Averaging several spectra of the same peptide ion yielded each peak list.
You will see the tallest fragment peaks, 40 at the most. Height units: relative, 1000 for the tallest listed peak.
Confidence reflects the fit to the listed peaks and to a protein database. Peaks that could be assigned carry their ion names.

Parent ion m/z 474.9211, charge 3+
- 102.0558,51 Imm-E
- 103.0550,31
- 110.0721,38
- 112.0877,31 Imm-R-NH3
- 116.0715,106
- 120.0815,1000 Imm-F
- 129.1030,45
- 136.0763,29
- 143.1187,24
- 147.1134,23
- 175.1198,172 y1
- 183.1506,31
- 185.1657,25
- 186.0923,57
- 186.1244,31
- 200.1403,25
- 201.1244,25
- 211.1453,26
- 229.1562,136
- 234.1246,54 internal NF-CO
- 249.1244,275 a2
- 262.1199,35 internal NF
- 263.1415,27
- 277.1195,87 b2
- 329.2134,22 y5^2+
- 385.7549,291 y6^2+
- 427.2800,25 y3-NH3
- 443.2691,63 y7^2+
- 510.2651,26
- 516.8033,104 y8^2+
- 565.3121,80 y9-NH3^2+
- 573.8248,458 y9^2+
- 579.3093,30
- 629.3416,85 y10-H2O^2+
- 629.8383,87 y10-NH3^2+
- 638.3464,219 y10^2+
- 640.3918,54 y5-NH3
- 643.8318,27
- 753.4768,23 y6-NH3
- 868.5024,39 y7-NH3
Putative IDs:
1) FENFDINVLRR | 99%
Molecular formula: C64H99N19O18; Share of listed intensity explained: 81%; Backbone bonds with an ion: 7 of 10; From protein: Pyrimidine/purine nucleotide 5'-monophosphate nucleosidase (ppnN, P0ADR8)

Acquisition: The sample was obtained from Escherichia coli. How were the ions fragmented? By HCD.